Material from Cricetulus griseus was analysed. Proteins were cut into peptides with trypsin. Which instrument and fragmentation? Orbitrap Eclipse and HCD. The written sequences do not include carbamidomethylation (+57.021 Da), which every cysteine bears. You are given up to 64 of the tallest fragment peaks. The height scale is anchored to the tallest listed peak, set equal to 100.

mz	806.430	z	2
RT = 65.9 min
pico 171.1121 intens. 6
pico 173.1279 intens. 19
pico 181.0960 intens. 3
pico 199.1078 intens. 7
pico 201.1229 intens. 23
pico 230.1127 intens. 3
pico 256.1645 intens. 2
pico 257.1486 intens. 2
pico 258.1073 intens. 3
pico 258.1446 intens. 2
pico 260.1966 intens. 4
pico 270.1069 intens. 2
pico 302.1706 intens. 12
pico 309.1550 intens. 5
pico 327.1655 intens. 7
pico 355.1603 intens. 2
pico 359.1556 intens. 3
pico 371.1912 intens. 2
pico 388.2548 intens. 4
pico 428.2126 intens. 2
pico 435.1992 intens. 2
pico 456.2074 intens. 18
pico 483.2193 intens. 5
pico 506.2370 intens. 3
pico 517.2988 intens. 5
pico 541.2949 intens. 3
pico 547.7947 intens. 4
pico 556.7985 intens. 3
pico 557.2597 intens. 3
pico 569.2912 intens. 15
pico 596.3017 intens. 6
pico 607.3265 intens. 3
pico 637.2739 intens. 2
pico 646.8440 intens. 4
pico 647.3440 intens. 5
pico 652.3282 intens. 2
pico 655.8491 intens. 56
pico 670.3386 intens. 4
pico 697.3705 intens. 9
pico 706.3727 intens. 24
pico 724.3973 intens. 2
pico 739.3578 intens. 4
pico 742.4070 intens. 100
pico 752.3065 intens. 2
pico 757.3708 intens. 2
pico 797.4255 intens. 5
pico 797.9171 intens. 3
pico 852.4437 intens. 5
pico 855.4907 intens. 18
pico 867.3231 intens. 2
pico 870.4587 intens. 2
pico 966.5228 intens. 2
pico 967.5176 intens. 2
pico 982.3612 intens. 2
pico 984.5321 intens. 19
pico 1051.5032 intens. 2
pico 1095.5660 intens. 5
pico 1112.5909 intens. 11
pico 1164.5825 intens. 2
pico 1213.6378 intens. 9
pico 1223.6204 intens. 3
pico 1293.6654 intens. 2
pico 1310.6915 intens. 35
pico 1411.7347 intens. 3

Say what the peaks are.
171.1121	int TP-CO
173.1279	a2
181.0960	int TP-H2O
199.1078	int TP
201.1229	b2
230.1127	int TQ
258.1073	int QE
260.1966	y2
302.1706	b3
309.1550	int PTQ-H2O
327.1655	int PTQ
355.1603	int PQE
359.1556	int TQE
371.1912	int QEI
388.2548	y3
428.2126	int TPTQ
456.2074	int PTQE
483.2193	int PQEQ
517.2988	y4
547.7947	y9-H2O^2
556.7985	y9^2
569.2912	int PTQEI
596.3017	int PQEQI
607.3265	y10^2
646.8440	y11-H2O^2
647.3440	y11-H2O^2 13C
655.8491	y11^2
697.3705	y12-H2O^2
706.3727	y12^2
724.3973	y6-H2O
739.3578	b7-H2O
742.4070	y6
757.3708	b7
797.4255	precursor-H2O^2
797.9171	precursor-NH3^2
852.4437	b8-H2O
855.4907	y7
870.4587	b8
966.5228	y8-H2O
967.5176	y8-H2O 13C
984.5321	y8
1095.5660	b10
1112.5909	y9
1213.6378	y10
1293.6654	y11-NH3
1310.6915	y11
1411.7347	y12

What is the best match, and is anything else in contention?
  SLTPTQEIPQEQIK: 99%

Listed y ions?
y2, y3, y4, y6, y7, y8, y9, y10, y11 and y12.

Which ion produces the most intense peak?
That peak, m/z 742.4070, is y6: the last 6 residues (PQEQIK), charge 1+.

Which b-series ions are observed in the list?
b2, b3, b7, b8 and b10.

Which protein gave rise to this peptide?
Mixed lineage kinase domain-like (Mlkl, G3I373), residues 170 to 183.